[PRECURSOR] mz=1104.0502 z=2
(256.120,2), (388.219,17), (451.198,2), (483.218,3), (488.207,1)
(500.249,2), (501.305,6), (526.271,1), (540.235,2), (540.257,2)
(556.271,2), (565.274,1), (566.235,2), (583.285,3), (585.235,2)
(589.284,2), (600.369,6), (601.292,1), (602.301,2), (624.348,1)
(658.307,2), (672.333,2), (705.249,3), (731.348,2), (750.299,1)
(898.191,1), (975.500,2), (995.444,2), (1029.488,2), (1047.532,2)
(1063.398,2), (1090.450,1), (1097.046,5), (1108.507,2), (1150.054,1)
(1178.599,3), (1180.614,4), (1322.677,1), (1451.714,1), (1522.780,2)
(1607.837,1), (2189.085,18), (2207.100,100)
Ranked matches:
1) NGSLQTSGGNITFNSEVLPSGK (confidence 90%)
Modifications: none; Chemical formula: C93H151N27O35; Calculated mass: 2206.0866 Da; Matched intensity: 20%; Species: Flavobacterium johnsoniae
Fragment assignments: 388.219: y4, 501.305: y5, 600.369: y6, 1178.599: y11, 500.249: b5, 601.292: b6, 1029.488: b11, 483.218: b5-NH3, 583.285: b6-H2O

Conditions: In terms of species, the sample is from Flavobacterium johnsoniae. Sample conditions: medium: CYE medium. The digestion used trypsin. For these measurements the instrument was timsTOF Pro.